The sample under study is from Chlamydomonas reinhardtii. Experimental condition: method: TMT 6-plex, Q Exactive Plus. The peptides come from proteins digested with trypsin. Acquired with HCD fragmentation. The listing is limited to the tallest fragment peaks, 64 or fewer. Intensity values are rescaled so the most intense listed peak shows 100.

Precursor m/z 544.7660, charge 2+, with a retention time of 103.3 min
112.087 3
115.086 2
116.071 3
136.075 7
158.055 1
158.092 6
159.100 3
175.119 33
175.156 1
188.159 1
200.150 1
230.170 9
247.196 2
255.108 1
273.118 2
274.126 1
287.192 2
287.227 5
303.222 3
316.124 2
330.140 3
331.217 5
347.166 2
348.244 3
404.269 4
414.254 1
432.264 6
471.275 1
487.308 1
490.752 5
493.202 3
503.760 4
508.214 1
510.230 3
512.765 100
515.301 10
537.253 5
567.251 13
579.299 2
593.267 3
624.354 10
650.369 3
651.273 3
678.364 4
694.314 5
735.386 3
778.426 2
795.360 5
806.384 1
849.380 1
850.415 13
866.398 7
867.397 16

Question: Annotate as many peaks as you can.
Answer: 512.77 parent-CH4SO++, 175.12 y1, 850.42 b6-CH4SO, 515.30 b3-CH4SO, 230.17 intact tag, 136.08 immonium Y, 158.09 y1-NH3, 432.26 b2, 331.22 b1, 694.31 y6-CH4SO, 404.27 a2, 678.36 b4-CH4SO, 735.39 b5-CH4SO, 493.20 y4-NH3, 330.14 y3-NH3, 303.22 a1, 112.09 immonium R-NH3, 510.23 y4, 593.27 y5-CH4SO, 273.12 y2-NH3, 579.30 b3, 347.17 y3, 414.25 b2-H2O

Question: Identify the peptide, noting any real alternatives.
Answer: [+229.1629]-TTM[+15.9949]YGDR - 98%